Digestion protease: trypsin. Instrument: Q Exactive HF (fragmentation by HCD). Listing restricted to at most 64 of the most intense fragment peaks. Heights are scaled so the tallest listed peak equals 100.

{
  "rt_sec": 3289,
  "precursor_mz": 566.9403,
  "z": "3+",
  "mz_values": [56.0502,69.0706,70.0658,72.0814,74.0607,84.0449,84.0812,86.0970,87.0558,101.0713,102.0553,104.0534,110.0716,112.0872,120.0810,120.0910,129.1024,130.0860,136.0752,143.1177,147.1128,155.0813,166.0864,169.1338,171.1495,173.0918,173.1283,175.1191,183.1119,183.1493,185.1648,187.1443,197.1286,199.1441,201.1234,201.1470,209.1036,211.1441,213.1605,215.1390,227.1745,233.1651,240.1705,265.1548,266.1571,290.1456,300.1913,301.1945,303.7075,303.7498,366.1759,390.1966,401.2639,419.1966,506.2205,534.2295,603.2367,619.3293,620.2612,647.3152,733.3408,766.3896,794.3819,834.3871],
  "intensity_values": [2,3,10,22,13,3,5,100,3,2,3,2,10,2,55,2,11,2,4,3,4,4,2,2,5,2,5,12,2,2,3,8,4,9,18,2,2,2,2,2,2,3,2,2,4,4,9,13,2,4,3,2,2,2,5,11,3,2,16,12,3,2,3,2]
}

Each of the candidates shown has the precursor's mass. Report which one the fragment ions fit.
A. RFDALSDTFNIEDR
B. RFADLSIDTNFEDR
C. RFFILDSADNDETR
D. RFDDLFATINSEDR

Pick D, RFDDLFATINSEDR. Per candidate, the matched b and y ions number 3 for A, 3 for B, 1 for C and 10 for D.

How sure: 0.99
Fragment annotation: 175.12 -> y1; 290.15 -> y2; 506.22 -> y4; 620.26 -> y5; 733.34 -> y6; 834.39 -> y7; 419.20 -> b3; 534.23 -> b4; 647.32 -> b5; 794.38 -> b6; 603.24 -> y5-NH3; 766.39 -> a6; 155.08 -> internal AT-H2O; 173.09 -> internal AT; 187.14 -> internal TI-CO; 197.13 -> internal TI-H2O; 215.14 -> internal TI; 74.06 -> T immonium; 84.04 -> E-H2O immonium; 86.10 -> L/I immonium; 87.06 -> N immonium; 102.06 -> E immonium; 112.09 -> R-NH3 immonium; 120.08 -> F immonium